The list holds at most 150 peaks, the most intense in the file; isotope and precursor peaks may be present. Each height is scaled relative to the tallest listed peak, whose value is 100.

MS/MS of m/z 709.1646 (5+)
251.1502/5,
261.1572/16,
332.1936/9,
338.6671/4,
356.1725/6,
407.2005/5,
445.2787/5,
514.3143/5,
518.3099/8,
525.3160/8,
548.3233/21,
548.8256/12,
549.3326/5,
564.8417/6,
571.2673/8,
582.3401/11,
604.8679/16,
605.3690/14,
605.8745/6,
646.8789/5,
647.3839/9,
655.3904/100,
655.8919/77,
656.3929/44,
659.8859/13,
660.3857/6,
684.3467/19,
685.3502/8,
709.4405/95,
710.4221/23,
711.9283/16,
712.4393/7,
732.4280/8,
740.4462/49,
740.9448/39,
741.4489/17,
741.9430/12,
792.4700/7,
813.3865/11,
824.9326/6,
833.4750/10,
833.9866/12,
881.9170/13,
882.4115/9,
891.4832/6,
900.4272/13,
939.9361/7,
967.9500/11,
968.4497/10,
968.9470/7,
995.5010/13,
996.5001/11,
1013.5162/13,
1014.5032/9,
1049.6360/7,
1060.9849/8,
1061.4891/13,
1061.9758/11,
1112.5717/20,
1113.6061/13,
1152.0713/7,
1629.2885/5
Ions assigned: 655.3904 y11^2+, 655.8919 y11^2+ isotope, 740.4462 y13^2+, 656.3929 y11^2+ 2nd isotope, 740.9448 y13^2+ isotope, 548.3233 y9^2+, 1112.5717 b10, 684.3467 b6, 741.4489 y13^2+ 2nd isotope, 261.1572 y2, 604.8679 y10^2+, 711.9283 y12^2+, 605.3690 y10^2+ isotope, 881.9170 b15^2+, 1013.5162 b9, 995.5010 b9-H2O, 900.4272 b8, 548.8256 y9^2+ isotope, 582.3401 y5, 996.5001 b9-H2O isotope, 813.3865 b7, 833.4750 y15^2+, 332.1936 y3, 882.4115 b15^2+ isotope, 571.2673 b5, 685.3502 b6 isotope, 518.3099 internal TIFR, 792.4700 y7, 356.1725 b3, 605.8745 y10^2+ 2nd isotope, 549.3326 y9^2+ 2nd isotope, 407.2005 b7^2+, 646.8789 y11-NH3^2+, 251.1502 internal LH, 445.2787 y4, 514.3143 internal IFRP
Peptide: FAHTNIESLVKEYDDNGEGITIFRPLHLANK
Est. probability: 0.99
Modifications: none
Theoretical neutral mass: 3540.8001 Da
Intensity explained: 67%
Bonds covered: 19 of 30
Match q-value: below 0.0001
Protein's organism: Mus musculus
Order not shown by the fragments: F1-H3, T4-N5, K11-D15, G17-E18, F23-R24, P25-L26, N30-K31

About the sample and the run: Derived from Mus musculus. The digesting enzyme was trypsin. For these measurements the instrument was Orbitrap Exploris 480 and fragmentation was done by HCD.